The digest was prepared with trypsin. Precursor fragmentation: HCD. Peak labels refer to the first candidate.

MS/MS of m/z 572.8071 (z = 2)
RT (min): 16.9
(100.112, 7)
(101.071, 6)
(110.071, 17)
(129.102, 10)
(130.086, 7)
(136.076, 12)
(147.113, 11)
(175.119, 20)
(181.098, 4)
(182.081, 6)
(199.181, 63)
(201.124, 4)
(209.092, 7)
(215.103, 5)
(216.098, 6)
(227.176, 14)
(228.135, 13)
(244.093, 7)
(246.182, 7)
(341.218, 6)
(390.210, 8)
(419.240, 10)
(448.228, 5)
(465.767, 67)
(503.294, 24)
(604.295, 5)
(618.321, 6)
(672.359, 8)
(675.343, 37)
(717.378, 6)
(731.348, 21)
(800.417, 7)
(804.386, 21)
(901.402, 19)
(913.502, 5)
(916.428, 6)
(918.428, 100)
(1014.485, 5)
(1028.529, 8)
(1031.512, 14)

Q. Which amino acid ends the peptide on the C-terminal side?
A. That is arginine (R).

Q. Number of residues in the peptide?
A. Its length is 10 residues.

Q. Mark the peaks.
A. 175.119 is y1, 199.181 is a2, 216.098 is int NT, 227.176 is b2, 228.135 is int IN, 244.093 is int NE, 341.218 is b3, 390.210 is y3, 503.294 is y4, 618.321 is y5, 675.343 is y6, 804.386 is y7, 901.402 is y8-NH3, 918.428 is y8, 1014.485 is y9-NH3, 1031.512 is y9

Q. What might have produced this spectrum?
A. IINEGDINTR, fairly confident, 90%

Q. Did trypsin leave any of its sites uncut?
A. Zero.

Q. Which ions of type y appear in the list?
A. y1, y3, y4, y5, y6, y7, y8 and y9.